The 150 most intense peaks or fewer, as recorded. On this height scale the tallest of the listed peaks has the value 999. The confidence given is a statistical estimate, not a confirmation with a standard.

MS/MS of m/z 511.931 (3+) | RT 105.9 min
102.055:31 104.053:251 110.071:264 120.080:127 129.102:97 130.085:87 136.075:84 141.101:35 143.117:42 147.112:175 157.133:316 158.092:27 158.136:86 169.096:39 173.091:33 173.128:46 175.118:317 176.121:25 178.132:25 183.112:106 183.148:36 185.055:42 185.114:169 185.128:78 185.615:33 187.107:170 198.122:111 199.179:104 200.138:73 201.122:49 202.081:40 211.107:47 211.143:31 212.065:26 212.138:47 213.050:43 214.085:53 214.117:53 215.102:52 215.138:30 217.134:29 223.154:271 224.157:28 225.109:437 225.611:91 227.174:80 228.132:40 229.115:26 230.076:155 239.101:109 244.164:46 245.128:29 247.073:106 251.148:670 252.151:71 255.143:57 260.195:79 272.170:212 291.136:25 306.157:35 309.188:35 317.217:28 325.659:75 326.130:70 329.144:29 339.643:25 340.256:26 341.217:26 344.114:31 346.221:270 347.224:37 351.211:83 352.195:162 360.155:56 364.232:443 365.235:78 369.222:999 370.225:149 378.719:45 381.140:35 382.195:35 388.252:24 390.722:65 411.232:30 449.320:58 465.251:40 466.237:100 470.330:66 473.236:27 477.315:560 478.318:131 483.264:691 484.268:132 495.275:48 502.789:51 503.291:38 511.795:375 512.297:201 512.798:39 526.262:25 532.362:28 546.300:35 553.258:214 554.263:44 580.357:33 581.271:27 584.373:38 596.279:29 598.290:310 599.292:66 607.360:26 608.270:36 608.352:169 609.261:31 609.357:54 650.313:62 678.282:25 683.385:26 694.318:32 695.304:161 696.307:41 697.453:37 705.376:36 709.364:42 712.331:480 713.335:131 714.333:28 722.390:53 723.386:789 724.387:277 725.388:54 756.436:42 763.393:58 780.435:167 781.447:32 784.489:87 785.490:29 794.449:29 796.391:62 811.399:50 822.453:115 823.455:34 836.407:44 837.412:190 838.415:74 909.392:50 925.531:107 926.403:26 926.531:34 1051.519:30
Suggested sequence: HLILMDVNDNPPR, almost certain, 99%
Mods: none | Bonds covered: 11 of 12 | Observed mass: 1532.771 Da | Residues whose order the peaks leave open: H1-L2
What each peak is: 175.118 [y1], 272.170 [y2], 369.222 [y3], 185.114 [y3++], 483.264 [y4], 598.290 [y5], 712.331 [y6], 811.399 [y7], 251.148 [b2], 364.232 [b3], 477.315 [b4], 608.352 [b5], 723.386 [b6], 822.453 [b7], 1051.519 [b9], 526.262 [b9++], 158.092 [y1-NH3], 255.143 [y2-NH3], 351.211 [y3-H2O], 352.195 [y3-NH3], 465.251 [y4-H2O], 466.237 [y4-NH3], 291.136 [y5-NH3++], 694.318 [y6-H2O], 695.304 [y6-NH3], 909.392 [y8-NH3], 346.221 [b3-H2O], 705.376 [b6-H2O], 223.154 [a2], 449.320 [a4], 580.357 [a5], 794.449 [a7], 187.107 [DV-CO internal], 199.179 [LI-CO internal], 202.081 [ND-CO internal], 214.117 [VN internal], 215.102 [DV internal], 217.134 [LM-CO internal], 227.174 [LI internal], 230.076 [ND internal], 245.128 [LM internal], 247.073 [MD internal], 329.144 [DVN internal], 340.256 [LIL internal], 360.155 [LMD internal], 473.236 [ILMD internal], 104.053 [imm. M], 110.071 [imm. H], 176.121 [y1 13C], 185.615 [y3++ 13C], 224.157 [a2 13C], 252.151 [b2 13C], 347.224 [b3-H2O 13C], 365.235 [b3 13C], 370.225 [y3 13C], 478.318 [b4 13C], 484.268 [y4 13C], 599.292 [y5 13C], 609.357 [b5 13C], 696.307 [y6-NH3 13C], 713.335 [y6 13C], 714.333 [y6 13C2], 724.387 [b6 13C], 725.388 [b6 13C2], 823.455 [b7 13C]

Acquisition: This sample is of Homo sapiens origin. Conditions of this sample: material: colorectal tissue, microdissected cells (FFPE); clinical group: adenoma. The experiment used HCD for fragmentation.